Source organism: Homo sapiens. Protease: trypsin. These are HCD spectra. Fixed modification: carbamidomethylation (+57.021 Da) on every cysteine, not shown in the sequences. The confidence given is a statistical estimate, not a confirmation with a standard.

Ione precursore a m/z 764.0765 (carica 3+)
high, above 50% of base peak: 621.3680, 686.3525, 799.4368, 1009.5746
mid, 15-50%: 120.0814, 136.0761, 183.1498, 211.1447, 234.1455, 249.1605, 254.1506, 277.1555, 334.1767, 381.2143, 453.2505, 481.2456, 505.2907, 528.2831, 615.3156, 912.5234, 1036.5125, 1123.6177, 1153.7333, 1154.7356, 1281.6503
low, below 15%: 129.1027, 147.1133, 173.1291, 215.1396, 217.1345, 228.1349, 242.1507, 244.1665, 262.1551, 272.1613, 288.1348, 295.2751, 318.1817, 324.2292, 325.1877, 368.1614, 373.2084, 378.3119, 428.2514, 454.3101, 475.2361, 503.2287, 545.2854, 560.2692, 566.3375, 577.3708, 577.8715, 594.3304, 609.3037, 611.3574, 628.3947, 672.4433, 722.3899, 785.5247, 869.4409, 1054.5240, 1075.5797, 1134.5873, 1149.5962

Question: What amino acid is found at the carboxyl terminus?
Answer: Lysine, symbol K.

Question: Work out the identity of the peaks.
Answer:
y1: 147.1133
y2: 234.1455
y3: 381.2143
y4: 528.2831
y5: 615.3156
y6: 686.3525
y7: 799.4368
y8: 912.5234
y9: 1009.5746
y9^2: 505.2907
y10: 1123.6177
b2: 277.1555
b3: 334.1767
b4: 481.2456
b5: 594.3304
b6: 722.3899
b10: 1054.5240
b12: 1281.6503
y1-18: 129.1027
b10-18: 1036.5125
b11-18: 1149.5962
a2: 249.1605
a4: 453.2505
a5: 566.3375
int PL-28: 183.1498
int PL: 211.1447
int LN: 228.1349
int LQ: 242.1507
int LAS-18: 254.1506
int LAS: 272.1613
int GFL: 318.1817
int PLL: 324.2292
int LNP: 325.1877
int YGF: 368.1614
imm(F): 120.0814
imm(Y): 136.0761

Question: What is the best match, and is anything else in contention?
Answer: LYGFLQSTGSLNPLLASFFSK
Conf.: confident
Runners-up: none found

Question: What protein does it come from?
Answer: Serine/threonine-protein phosphatase 6 regulatory subunit 1 (PPP6R1, Q9UPN7), residues 106 to 126.

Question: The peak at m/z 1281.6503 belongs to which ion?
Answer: At m/z 1281.6503 the ion is b12, which denotes the first 12 residues (LYGFLQSTGSLN), charge 1+.